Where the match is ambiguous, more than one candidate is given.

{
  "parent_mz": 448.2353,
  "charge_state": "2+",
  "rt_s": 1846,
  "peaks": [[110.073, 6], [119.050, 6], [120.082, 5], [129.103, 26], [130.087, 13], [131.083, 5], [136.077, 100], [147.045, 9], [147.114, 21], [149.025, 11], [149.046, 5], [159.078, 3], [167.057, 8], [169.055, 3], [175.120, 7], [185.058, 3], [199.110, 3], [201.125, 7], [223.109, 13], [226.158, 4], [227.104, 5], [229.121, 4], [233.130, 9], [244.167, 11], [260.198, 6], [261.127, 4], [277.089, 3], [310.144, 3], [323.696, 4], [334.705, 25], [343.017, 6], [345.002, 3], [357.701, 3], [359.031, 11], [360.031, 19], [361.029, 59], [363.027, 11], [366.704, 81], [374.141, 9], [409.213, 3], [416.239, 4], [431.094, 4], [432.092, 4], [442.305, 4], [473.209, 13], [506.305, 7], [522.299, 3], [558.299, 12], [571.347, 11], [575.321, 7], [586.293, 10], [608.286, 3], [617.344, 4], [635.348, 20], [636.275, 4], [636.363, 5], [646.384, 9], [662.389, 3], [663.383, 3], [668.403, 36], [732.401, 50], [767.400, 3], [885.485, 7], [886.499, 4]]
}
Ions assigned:
y1-H2O: 129.103
y1-NH3: 130.087
imm. Y: 136.077
y1: 147.114
internal PE-CO: 199.110
internal PE: 227.104
a2: 233.130
y2: 260.198
b2: 261.127
internal EM(ox): 277.089
y6-CH4SO++: 334.705
y6-H2O++: 357.701
y6++: 366.704
internal PEM(ox): 374.141
precursor-CH4SO++: 416.239
y4-CH4SO: 442.305
b4-CH4SO: 473.209
y4: 506.305
y5-CH4SO: 571.347
internal PEM(ox)VL: 586.293
y5-H2O: 617.344
y5: 635.348
b5: 636.275
y6-CH4SO: 668.403
y6: 732.401
Top hit: YPEM(ox)VLK
Probability: 99%
Formula: C41H66N8O12S
Error: +4.4 ppm
Intensity explained: 62%
Bond coverage: 5 of 6
Measured neutral mass: 894.456 Da
Stretches of unproven order: M4-V5

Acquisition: The analysed material came from Homo sapiens. Protease for the digest: trypsin. Acquired with HCD fragmentation.